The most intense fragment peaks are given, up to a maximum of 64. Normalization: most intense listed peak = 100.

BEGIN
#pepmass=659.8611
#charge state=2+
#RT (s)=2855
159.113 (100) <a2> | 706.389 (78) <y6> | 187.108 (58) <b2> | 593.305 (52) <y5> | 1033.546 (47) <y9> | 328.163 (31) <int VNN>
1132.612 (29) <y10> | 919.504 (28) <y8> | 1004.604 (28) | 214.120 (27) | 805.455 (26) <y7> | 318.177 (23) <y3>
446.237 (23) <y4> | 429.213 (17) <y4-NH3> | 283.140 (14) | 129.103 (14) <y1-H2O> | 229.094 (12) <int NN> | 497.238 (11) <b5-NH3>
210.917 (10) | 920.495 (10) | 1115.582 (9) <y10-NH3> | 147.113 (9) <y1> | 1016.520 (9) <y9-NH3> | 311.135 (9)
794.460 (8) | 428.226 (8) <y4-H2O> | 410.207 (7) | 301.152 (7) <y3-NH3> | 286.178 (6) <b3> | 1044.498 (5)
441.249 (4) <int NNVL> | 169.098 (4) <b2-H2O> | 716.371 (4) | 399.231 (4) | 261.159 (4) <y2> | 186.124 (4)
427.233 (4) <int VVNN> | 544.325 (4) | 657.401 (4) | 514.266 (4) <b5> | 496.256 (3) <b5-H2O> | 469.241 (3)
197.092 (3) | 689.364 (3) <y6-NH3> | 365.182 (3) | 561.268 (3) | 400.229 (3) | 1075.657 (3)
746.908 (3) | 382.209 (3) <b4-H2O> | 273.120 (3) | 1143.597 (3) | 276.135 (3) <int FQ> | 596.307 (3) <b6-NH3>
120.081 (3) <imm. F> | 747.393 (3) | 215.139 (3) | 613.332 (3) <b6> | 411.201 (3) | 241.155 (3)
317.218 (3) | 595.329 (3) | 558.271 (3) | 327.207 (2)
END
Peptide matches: {"SVVNNVLFQGNK": "99%"}
Elemental formula: C58H95N17O18
Calculated monoisotopic mass: 1317.7041 Da
Matched intensity: 77%
Bond coverage: 10 of 11
Protein: Outer membrane protein assembly factor BamA (bamA, Q57CY5)
Order not fixed by the main ion series: S1-V2
Another precursor seems to contribute: VNSAIGGSTNAPIHLNALAR (3+, m/z 659.36): 214.120 is b2 | 544.325 is y5 | 657.401 is y6 | 794.460 is y7 | 1004.604 is y9

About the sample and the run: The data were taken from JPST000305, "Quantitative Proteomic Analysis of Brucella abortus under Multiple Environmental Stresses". The sample comes from Brucella abortus. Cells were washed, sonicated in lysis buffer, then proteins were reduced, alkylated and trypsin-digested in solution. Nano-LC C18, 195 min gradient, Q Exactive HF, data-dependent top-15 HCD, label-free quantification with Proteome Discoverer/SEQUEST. Sample details: strain: 104-M; material: cells. Peptides were produced with trypsin as the protease.